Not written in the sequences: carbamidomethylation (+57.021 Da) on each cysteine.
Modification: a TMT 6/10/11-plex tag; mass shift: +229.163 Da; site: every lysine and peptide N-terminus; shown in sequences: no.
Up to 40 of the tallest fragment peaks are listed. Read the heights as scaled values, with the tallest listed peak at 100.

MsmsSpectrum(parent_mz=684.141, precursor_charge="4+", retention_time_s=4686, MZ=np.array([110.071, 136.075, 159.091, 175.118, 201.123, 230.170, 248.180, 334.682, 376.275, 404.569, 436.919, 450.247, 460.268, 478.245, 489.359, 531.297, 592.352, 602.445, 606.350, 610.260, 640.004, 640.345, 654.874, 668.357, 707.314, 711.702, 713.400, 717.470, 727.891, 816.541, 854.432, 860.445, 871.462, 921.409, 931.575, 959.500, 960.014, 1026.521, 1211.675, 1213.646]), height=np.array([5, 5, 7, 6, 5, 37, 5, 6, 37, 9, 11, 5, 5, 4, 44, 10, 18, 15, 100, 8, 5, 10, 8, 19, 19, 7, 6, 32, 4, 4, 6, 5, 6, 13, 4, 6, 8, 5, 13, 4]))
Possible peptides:
* ETAHWKPPPWNDVDILK, 99%
Modified residues: only the fixed ones
Cleavages seen: 11 of 16
Source protein: NADH dehydrogenase [ubiquinone] iron-sulfur protein 2, mitochondrial (Ndufs2, Q91WD5)
Interpreted peaks:
376.275  y1
489.359  y2
602.445  y3
717.470  y4
816.541  y5
931.575  y6
713.400  y10^2
531.297  b3
668.357  b4
334.682  b4^2
854.432  b5
606.350  b6^2
404.569  b6^3
654.874  b7^2
436.919  b7^3
959.500  b12^2
640.004  b12^3
478.245  int. PPPW
610.260  int. PPWND
707.314  int. PPPWND
110.071  immonium H
159.091  immonium W
230.170  whole tag

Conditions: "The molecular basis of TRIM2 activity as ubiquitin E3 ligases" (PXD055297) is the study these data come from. Species listed for the study: Homo sapiens and Mus musculus. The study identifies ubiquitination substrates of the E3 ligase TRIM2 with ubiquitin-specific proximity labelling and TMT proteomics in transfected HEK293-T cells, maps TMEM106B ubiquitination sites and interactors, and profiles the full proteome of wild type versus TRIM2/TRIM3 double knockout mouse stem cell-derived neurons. Lysis, reduction/alkylation, SP3 trypsin digestion, TMT isobaric labelling, pooling, offline high pH reversed-phase fractionation; nanoLC C18 with DDA on Orbitrap Fusion Lumos, positive mode. Experimental condition: method: TMT isobaric labelling, high pH reversed-phase fractionation, nanoLC-MS/MS DDA; fraction: fraction 3. Protein cleavage by trypsin. The spectra were recorded with HCD fragmentation.